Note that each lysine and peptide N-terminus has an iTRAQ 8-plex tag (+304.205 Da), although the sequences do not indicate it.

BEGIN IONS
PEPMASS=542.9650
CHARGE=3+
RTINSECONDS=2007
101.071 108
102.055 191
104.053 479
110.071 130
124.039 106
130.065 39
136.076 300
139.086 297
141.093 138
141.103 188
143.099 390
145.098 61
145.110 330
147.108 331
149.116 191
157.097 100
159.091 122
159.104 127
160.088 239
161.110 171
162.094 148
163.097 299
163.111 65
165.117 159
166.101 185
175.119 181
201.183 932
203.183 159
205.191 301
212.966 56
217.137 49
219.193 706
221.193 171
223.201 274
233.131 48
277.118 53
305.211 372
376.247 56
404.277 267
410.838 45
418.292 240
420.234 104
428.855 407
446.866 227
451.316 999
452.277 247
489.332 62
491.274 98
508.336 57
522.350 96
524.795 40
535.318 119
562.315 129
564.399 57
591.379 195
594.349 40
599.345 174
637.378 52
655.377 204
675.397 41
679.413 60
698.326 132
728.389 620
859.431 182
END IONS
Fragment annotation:
y1 +K: 451.316
y3 +GM[+15.9949]: 655.377
b1 +F: 452.277
b2 +F: 599.345
b3 +E: 728.389
b4 +M: 859.431
E immonium: 102.055
M immonium: 104.053
cleaved tag: 305.211
Likeliest peptide: FFEMIGM[+15.9949]K
Estimated confidence: 99%
Lower-ranked matches: none
Modifications: oxidation on M7
Formula: C61[13C]14H119N15[15N]2O18S2
Share of listed intensity explained: 26%
Cleavages seen: 6 of 7
Measured neutral mass: 1625.873 Da
Residues the ladder does not order: G6-M7

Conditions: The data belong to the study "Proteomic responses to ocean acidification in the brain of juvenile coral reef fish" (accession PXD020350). The sample comes from Acanthochromis polyacanthus. Experimental condition: material: whole brain; time: juvenile, 5 weeks old; extract: protein, tryptic peptides, SCX fractionated; mixed channels: control and elevated CO2 (short-term, long-term, inter-generational) for sensitive and tolerant parental phenotypes. Protein digestion was performed with trypsin. Instrument = Q Exactive HF.